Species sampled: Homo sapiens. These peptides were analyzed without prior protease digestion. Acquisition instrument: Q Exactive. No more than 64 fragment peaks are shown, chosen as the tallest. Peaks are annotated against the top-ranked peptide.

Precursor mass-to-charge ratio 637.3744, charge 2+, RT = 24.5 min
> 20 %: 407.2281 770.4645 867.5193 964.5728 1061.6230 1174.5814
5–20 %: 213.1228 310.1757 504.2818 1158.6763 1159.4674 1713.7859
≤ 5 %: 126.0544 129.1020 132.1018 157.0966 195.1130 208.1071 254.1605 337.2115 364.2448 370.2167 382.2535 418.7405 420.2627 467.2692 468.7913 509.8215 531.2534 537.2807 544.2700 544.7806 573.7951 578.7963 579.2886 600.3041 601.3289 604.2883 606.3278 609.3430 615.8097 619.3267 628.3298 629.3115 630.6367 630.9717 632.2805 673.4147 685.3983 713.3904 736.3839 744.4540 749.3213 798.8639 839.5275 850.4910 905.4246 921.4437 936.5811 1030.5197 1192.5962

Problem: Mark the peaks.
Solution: 213.1228 (y_2) | 310.1757 (y_3) | 407.2281 (y_4) | 504.2818 (y_5) | 601.3289 (y_6) | 382.2535 (b_3) | 673.4147 (b_6) | 337.2115 (b_6^2) | 770.4645 (b_7) | 867.5193 (b_8) | 964.5728 (b_9) | 1061.6230 (b_10) | 1158.6763 (b_11) | 195.1130 (y_2-H2O) | 364.2448 (b_3-H2O) | 850.4910 (b_8-NH3) | 839.5275 (a_8) | 936.5811 (a_9) | 254.1605 (int. PR)

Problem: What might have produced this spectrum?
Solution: KPRPPPPPPPPP - confident

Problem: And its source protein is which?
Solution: Coiled-coil domain-containing protein 71L (CCDC71L, Q8N9Z2), residues 146 to 157.

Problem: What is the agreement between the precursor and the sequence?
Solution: The calculated m/z is 637.3744, so the error is 0.0 ppm.

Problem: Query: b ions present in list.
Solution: b3, b6, b7, b8, b9, b10 and b11.